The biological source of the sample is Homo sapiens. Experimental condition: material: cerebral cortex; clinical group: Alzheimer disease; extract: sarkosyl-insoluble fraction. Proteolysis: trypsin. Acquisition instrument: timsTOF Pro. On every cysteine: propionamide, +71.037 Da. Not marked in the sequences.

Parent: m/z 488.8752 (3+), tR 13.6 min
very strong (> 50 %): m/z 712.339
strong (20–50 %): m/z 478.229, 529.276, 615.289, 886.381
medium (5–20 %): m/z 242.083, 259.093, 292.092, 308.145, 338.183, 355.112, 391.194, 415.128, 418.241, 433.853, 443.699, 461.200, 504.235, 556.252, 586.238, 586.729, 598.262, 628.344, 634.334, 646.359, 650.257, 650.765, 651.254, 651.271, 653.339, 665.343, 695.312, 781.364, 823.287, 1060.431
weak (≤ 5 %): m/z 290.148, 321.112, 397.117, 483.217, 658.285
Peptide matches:
1. FQECCPHSTDR, probability 0.99
PTMs: only the fixed ones
Formula: C59H89N19O21S2
Monoisotopic mass: 1463.5922 Da
Intensity explained: 65%
Taxon: Homo sapiens
Assigned peaks: y2 = 290.148; y5(2+) = 308.145; y3 = 391.194; y7(2+) = 443.699; y4-NH3 = 461.200; y4 = 478.229; y9-H2O(2+) = 586.238; y9-NH3(2+) = 586.729; y5-NH3 = 598.262; y5 = 615.289; y10-H2O(2+) = 650.257; y10-NH3(2+) = 650.765; y10-NH3(2+) M+1 = 651.271; y6-NH3 = 695.312; y6 = 712.339; y7 = 886.381; y8 = 1060.431